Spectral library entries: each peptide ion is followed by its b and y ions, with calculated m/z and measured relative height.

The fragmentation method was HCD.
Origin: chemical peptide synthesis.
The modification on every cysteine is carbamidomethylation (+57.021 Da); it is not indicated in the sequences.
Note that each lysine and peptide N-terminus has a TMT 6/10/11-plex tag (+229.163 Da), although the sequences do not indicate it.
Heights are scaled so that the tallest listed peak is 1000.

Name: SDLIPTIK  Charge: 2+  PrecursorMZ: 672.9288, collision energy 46
> Mz:317.202, relInt:60, annotation:b1
> Mz:376.276, relInt:150, annotation:y1
> Mz:432.229, relInt:1000, annotation:b2
> Mz:489.360, relInt:70, annotation:y2
> Mz:545.313, relInt:300, annotation:b3
> Mz:590.407, relInt:40, annotation:y3
> Mz:658.397, relInt:80, annotation:b4
> Mz:687.460, relInt:150, annotation:y4

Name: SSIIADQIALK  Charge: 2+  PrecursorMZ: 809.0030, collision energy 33
> Mz:317.202, relInt:550, annotation:b1
> Mz:489.360, relInt:380, annotation:y2
> Mz:517.318, relInt:410, annotation:b3
> Mz:630.402, relInt:400, annotation:b4
> Mz:701.440, relInt:320, annotation:b5
> Mz:801.540, relInt:780, annotation:y5
> Mz:816.466, relInt:1000, annotation:b6
> Mz:916.567, relInt:260, annotation:y6
> Mz:987.604, relInt:300, annotation:y7
> Mz:1100.688, relInt:120, annotation:y8
> Mz:1128.646, relInt:110, annotation:b9
> Mz:1300.804, relInt:100, annotation:y10

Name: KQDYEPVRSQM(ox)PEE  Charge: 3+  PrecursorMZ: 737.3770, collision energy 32
> Mz:148.060, relInt:30, annotation:y1
> Mz:277.103, relInt:20, annotation:y2
> Mz:294.218, relInt:50, annotation:b1++
> Mz:358.247, relInt:50, annotation:b2++
> Mz:374.156, relInt:230, annotation:y3
> Mz:415.760, relInt:1000, annotation:b3++
> Mz:497.292, relInt:70, annotation:b4++
> Mz:521.191, relInt:10, annotation:y4
> Mz:561.813, relInt:320, annotation:b5++
> Mz:587.428, relInt:10, annotation:b1
> Mz:610.340, relInt:20, annotation:b6++
> Mz:659.874, relInt:40, annotation:b7++
> Mz:781.441, relInt:10, annotation:b9++
> Mz:830.514, relInt:20, annotation:b3
> Mz:845.470, relInt:50, annotation:b10++
> Mz:918.988, relInt:40, annotation:b11++
> Mz:1088.504, relInt:40, annotation:y9
> Mz:1122.620, relInt:10, annotation:b5
> Mz:1380.610, relInt:20, annotation:y11

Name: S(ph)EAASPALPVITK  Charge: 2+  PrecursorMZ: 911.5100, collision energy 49
> Mz:376.276, relInt:1000, annotation:y1
> Mz:397.169, relInt:400, annotation:b1
> Mz:450.310, relInt:40, annotation:y6++
> Mz:477.323, relInt:810, annotation:y2
> Mz:526.211, relInt:170, annotation:b2
> Mz:590.407, relInt:320, annotation:y3
> Mz:597.248, relInt:230, annotation:b3
> Mz:668.285, relInt:110, annotation:b4
> Mz:689.476, relInt:60, annotation:y4
> Mz:786.529, relInt:250, annotation:y5
> Mz:923.407, relInt:40, annotation:b7

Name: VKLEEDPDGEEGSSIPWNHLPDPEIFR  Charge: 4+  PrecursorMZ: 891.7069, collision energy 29
> Mz:175.119, relInt:50, annotation:y1
> Mz:322.187, relInt:20, annotation:y2
> Mz:329.239, relInt:20, annotation:b1
> Mz:400.294, relInt:10, annotation:b3++
> Mz:435.271, relInt:50, annotation:y3
> Mz:464.815, relInt:50, annotation:b4++
> Mz:529.337, relInt:60, annotation:b5++
> Mz:562.298, relInt:30, annotation:y9++
> Mz:586.850, relInt:850, annotation:b6++
> Mz:603.309, relInt:10, annotation:y15+++
> Mz:619.320, relInt:30, annotation:y10++
> Mz:661.367, relInt:1000, annotation:y5
> Mz:686.497, relInt:10, annotation:b2
> Mz:692.890, relInt:260, annotation:b8++
> Mz:721.401, relInt:70, annotation:b9++
> Mz:760.886, relInt:260, annotation:y12++
> Mz:776.394, relInt:30, annotation:y6
> Mz:785.922, relInt:160, annotation:b10++
> Mz:817.428, relInt:20, annotation:y13++
> Mz:850.443, relInt:130, annotation:b11++
> Mz:860.099, relInt:190, annotation:b19+++
> Mz:873.446, relInt:800, annotation:y7
> Mz:878.954, relInt:70, annotation:b12++
> Mz:897.794, relInt:190, annotation:b20+++
> Mz:904.460, relInt:10, annotation:y15++
> Mz:922.470, relInt:120, annotation:b13++
> Mz:965.986, relInt:260, annotation:b14++
> Mz:968.487, relInt:180, annotation:b22+++
> Mz:986.531, relInt:180, annotation:y8
> Mz:1022.528, relInt:360, annotation:b15++
> Mz:1057.666, relInt:20, annotation:b5
> Mz:1090.524, relInt:40, annotation:y19++
> Mz:1123.589, relInt:120, annotation:y9
> Mz:1130.570, relInt:20, annotation:b26+++
> Mz:1164.094, relInt:30, annotation:b17++
> Mz:1172.693, relInt:140, annotation:b6
> Mz:1196.564, relInt:80, annotation:y21++
> Mz:1221.115, relInt:80, annotation:b18++
> Mz:1237.632, relInt:70, annotation:y10
> Mz:1384.772, relInt:20, annotation:b8
> Mz:1423.712, relInt:40, annotation:y11
> Mz:1520.765, relInt:170, annotation:y12

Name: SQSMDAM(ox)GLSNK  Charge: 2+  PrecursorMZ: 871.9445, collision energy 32
> Mz:317.202, relInt:200, annotation:b1
> Mz:376.276, relInt:280, annotation:y1
> Mz:445.261, relInt:240, annotation:b2
> Mz:490.319, relInt:200, annotation:y2
> Mz:532.293, relInt:200, annotation:b3
> Mz:577.351, relInt:320, annotation:y3
> Mz:663.333, relInt:160, annotation:b4
> Mz:690.435, relInt:80, annotation:y4
> Mz:747.456, relInt:320, annotation:y5
> Mz:778.360, relInt:1000, annotation:b5
> Mz:849.397, relInt:240, annotation:b6
> Mz:894.492, relInt:40, annotation:y6
> Mz:965.529, relInt:240, annotation:y7
> Mz:996.433, relInt:80, annotation:b7
> Mz:1080.556, relInt:40, annotation:y8
> Mz:1166.538, relInt:80, annotation:b9
> Mz:1298.628, relInt:80, annotation:y10
> Mz:1367.613, relInt:40, annotation:b11

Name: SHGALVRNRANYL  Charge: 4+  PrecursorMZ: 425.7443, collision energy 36
> Mz:132.102, relInt:130, annotation:y1
> Mz:227.634, relInt:720, annotation:b2++
> Mz:256.145, relInt:350, annotation:b3++
> Mz:291.664, relInt:230, annotation:b4++
> Mz:295.165, relInt:70, annotation:y2
> Mz:317.202, relInt:350, annotation:b1
> Mz:317.529, relInt:20, annotation:b7+++
> Mz:348.206, relInt:110, annotation:b5++
> Mz:407.577, relInt:60, annotation:b9+++
> Mz:416.239, relInt:40, annotation:y11+++
> Mz:454.261, relInt:130, annotation:b2
> Mz:461.925, relInt:70, annotation:y12+++
> Mz:469.271, relInt:240, annotation:b11+++
> Mz:503.283, relInt:170, annotation:y8++
> Mz:511.283, relInt:50, annotation:b3
> Mz:559.825, relInt:210, annotation:y9++
> Mz:582.320, relInt:100, annotation:b4
> Mz:595.344, relInt:310, annotation:y10++
> Mz:623.854, relInt:1000, annotation:y11++
> Mz:692.384, relInt:60, annotation:y12++
> Mz:750.389, relInt:60, annotation:y6

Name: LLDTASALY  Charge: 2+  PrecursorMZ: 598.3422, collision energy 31
> Mz:182.081, relInt:180, annotation:y1
> Mz:295.165, relInt:150, annotation:y2
> Mz:343.254, relInt:60, annotation:b1
> Mz:456.338, relInt:80, annotation:b2
> Mz:571.365, relInt:180, annotation:b3
> Mz:672.413, relInt:250, annotation:b4
> Mz:743.450, relInt:230, annotation:b5
> Mz:830.482, relInt:440, annotation:b6
> Mz:901.519, relInt:1000, annotation:b7
> Mz:1014.603, relInt:120, annotation:b8

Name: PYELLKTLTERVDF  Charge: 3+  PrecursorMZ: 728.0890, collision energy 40
> Mz:166.086, relInt:486, annotation:y1
> Mz:281.113, relInt:171, annotation:y2
> Mz:490.286, relInt:357, annotation:b2
> Mz:536.283, relInt:471, annotation:y4
> Mz:601.881, relInt:628, annotation:b6++
> Mz:619.329, relInt:1000, annotation:b3
> Mz:652.405, relInt:714, annotation:b7++
> Mz:665.325, relInt:171, annotation:y5
> Mz:708.947, relInt:700, annotation:b8++
> Mz:732.413, relInt:743, annotation:b4
> Mz:759.471, relInt:328, annotation:b9++
> Mz:782.469, relInt:343, annotation:y11++
> Mz:823.992, relInt:471, annotation:b10++
> Mz:845.497, relInt:328, annotation:b5
> Mz:846.990, relInt:186, annotation:y12++
> Mz:928.522, relInt:171, annotation:y13++
> Mz:980.505, relInt:300, annotation:y8

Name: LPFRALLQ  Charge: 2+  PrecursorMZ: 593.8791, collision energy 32
> Mz:147.076, relInt:250, annotation:y1
> Mz:260.160, relInt:180, annotation:y2
> Mz:343.254, relInt:970, annotation:b1
> Mz:372.242, relInt:110, annotation:b4++
> Mz:407.760, relInt:50, annotation:b5++
> Mz:422.756, relInt:20, annotation:y7++
> Mz:440.307, relInt:20, annotation:b2
> Mz:464.303, relInt:170, annotation:b6++
> Mz:520.845, relInt:520, annotation:b7++
> Mz:587.375, relInt:30, annotation:b3
> Mz:600.383, relInt:10, annotation:y5
> Mz:747.451, relInt:20, annotation:y6
> Mz:844.504, relInt:1000, annotation:y7
> Mz:927.598, relInt:20, annotation:b6
> Mz:1040.682, relInt:60, annotation:b7

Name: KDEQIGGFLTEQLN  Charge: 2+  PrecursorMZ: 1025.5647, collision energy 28
> Mz:133.061, relInt:30, annotation:y1
> Mz:246.145, relInt:40, annotation:y2
> Mz:374.203, relInt:60, annotation:y3
> Mz:503.246, relInt:20, annotation:y4
> Mz:587.428, relInt:30, annotation:b1
> Mz:593.845, relInt:20, annotation:b7++
> Mz:604.294, relInt:40, annotation:y5
> Mz:667.379, relInt:110, annotation:b8++
> Mz:702.455, relInt:100, annotation:b2
> Mz:717.378, relInt:30, annotation:y6
> Mz:723.922, relInt:210, annotation:b9++
> Mz:774.445, relInt:180, annotation:b10++
> Mz:831.498, relInt:40, annotation:b3
> Mz:838.967, relInt:360, annotation:b11++
> Mz:902.996, relInt:1000, annotation:b12++
> Mz:959.556, relInt:750, annotation:b4
> Mz:978.489, relInt:20, annotation:y9
> Mz:1072.640, relInt:100, annotation:b5
> Mz:1129.662, relInt:30, annotation:b6
> Mz:1186.683, relInt:30, annotation:b7
> Mz:1333.752, relInt:50, annotation:b8
> Mz:1446.836, relInt:50, annotation:b9
> Mz:1547.883, relInt:20, annotation:b10
> Mz:1676.926, relInt:30, annotation:b11

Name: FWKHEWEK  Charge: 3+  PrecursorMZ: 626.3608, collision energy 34
> Mz:376.276, relInt:800, annotation:y1
> Mz:377.239, relInt:680, annotation:b1
> Mz:460.792, relInt:350, annotation:b3++
> Mz:479.253, relInt:40, annotation:y5++
> Mz:505.318, relInt:480, annotation:y2
> Mz:529.321, relInt:310, annotation:b4++
> Mz:563.318, relInt:330, annotation:b2
> Mz:593.842, relInt:550, annotation:b5++
> Mz:657.882, relInt:220, annotation:y6++
> Mz:686.882, relInt:90, annotation:b6++
> Mz:691.398, relInt:1000, annotation:y3
> Mz:750.922, relInt:220, annotation:y7++
> Mz:820.440, relInt:630, annotation:y4
> Mz:920.576, relInt:110, annotation:b3
> Mz:957.499, relInt:670, annotation:y5
> Mz:1057.635, relInt:30, annotation:b4